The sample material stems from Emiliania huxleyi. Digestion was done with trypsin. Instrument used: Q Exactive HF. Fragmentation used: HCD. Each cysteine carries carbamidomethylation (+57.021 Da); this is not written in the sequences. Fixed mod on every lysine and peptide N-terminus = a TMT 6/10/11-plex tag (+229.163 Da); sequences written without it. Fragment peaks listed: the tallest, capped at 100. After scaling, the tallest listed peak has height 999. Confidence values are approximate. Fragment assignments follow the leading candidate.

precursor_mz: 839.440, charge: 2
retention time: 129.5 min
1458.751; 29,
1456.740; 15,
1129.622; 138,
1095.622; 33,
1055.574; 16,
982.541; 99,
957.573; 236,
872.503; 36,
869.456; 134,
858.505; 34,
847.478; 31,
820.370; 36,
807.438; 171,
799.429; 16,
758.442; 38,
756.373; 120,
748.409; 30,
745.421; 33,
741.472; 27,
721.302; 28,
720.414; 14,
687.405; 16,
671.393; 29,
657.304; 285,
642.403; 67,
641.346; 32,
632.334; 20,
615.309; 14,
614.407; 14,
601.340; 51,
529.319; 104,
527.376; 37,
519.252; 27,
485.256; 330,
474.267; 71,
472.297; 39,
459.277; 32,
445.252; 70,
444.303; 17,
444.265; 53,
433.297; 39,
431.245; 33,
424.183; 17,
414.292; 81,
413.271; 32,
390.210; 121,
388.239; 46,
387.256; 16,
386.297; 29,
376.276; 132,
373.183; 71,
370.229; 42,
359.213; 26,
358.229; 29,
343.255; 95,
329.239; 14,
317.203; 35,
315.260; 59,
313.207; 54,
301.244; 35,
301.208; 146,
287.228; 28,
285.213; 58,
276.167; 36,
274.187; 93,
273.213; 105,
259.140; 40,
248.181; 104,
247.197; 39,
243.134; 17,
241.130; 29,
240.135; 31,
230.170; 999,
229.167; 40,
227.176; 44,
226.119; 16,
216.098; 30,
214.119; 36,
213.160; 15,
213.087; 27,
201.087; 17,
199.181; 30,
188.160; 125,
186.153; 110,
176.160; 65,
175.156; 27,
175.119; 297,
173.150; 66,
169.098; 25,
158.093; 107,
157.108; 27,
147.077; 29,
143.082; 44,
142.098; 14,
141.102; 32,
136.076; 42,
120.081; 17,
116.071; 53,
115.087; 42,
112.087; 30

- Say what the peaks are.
  175.119 y1; 276.167 y2; 390.210 y3; 519.252 y4; 632.334 y5; 745.421 y6; 858.505 y7; 957.573 y8; 1129.622 y10; 721.302 b5; 820.370 b6; 157.108 y1-H2O; 158.093 y1-NH3; 259.140 y2-NH3; 373.183 y3-NH3; 615.309 y5-NH3; 1055.574 y9-NH3; 370.229 b2-CH4SO; 485.256 b3-CH4SO; 657.304 b5-CH4SO; 756.373 b6-CH4SO; 869.456 b7-CH4SO; 982.541 b8-CH4SO; 1095.622 b9-CH4SO; 807.438 p-CH4SO^2; 112.087 imm. R-NH3; 230.170 cleaved tag

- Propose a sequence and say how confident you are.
  M(+15.99)GDGDVLLLENTR (confidence 99%)